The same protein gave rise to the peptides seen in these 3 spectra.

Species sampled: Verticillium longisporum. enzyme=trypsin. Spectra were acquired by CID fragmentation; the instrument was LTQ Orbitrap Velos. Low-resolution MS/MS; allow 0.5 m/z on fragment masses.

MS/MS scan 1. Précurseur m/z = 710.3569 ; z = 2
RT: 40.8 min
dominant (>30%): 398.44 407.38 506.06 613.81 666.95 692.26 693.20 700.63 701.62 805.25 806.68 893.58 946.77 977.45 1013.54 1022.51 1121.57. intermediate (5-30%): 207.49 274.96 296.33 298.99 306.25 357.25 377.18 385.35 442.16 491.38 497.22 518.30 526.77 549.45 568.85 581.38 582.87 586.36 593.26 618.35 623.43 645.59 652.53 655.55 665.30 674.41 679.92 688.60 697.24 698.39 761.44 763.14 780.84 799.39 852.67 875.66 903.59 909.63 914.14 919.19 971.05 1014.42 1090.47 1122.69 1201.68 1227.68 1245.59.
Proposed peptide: AGGIVESGGWVTMR
Assignment confidence: 0.99
Ion assignments: y(9) = 1022.51 | y(5) = 692.26 | y(8) = 893.58 | y(10) = 1121.57 | y(3) = 407.38 | parent-H2O++ = 701.62 | b(11) = 1013.54 | b(5) = 398.44 | y(4) = 506.06 | y(7) = 806.68 | y(10) iso1 = 1122.69 | y(2) = 306.25 | b(13)-H2O = 1227.68 | b(4) = 298.99 | y(5)-H2O = 674.41 | b(13) = 1245.59 | b(11) iso1 = 1014.42

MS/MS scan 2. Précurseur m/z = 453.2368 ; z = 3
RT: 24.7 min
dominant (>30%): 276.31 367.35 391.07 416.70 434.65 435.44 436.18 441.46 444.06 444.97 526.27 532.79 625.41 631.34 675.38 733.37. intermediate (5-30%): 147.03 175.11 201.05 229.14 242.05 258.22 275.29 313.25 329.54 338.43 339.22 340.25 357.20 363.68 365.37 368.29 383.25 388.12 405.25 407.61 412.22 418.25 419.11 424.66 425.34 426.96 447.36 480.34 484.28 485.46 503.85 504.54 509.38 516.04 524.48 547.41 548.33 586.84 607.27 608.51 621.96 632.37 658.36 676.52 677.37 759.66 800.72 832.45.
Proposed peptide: PANSGVVTQLDEK
Assignment confidence: 0.99
Ion assignments: b(6) = 526.27 | b(11)-H2O++ = 532.79 | b(7) = 625.41 | y(7)++ = 416.70 | y(6)++ = 367.35 | y(6) = 733.37 | y(2) = 276.31 | y(3) = 391.07 | b(8)++ = 363.68 | b(10)++ = 484.28 | y(5) = 632.37 | y(7) = 832.45 | y(2)-H2O = 258.22 | parent-H2O+++ = 447.36 | b(7)++ = 313.25 | b(7)-H2O = 607.27 | y(1) = 147.03 | y(12)-H2O++ = 621.96

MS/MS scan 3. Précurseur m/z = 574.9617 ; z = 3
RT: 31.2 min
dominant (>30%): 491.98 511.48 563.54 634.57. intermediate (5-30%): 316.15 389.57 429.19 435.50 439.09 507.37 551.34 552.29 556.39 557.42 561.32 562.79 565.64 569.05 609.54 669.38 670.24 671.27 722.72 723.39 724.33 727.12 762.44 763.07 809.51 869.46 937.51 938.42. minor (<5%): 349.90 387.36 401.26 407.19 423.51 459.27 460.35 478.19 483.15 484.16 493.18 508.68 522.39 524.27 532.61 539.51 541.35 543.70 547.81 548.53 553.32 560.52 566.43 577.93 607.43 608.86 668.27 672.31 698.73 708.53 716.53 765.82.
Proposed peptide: QAANAIGDIGNHC(+71.04)IVR
Assignment confidence: 0.90
Ion assignments: y(8)++ = 491.98 | y(11)++ = 634.57 | b(8)-H2O = 723.39 | b(5)-NH3 = 439.09 | y(12)++ = 670.24 | b(6)-NH3 = 552.29 | y(14)++ = 762.44 | y(7)++ = 435.50 | y(4) = 561.32 | b(8)-H2O iso1 = 724.33 | y(7) = 869.46 | b(6)-NH3 iso1 = 553.32 | y(3) = 387.36

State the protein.
Carboxylic ester hydrolase (BN1708_010255, A0A0G4KPQ8).

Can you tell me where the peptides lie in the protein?
AGGIVESGGWVTMR (237-250), QAANAIGDIGNHCIVR (384-399), PANSGVVTQLDEK (533-545).

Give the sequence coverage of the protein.
The peptides include 43 of the 560 residues of the protein (8%).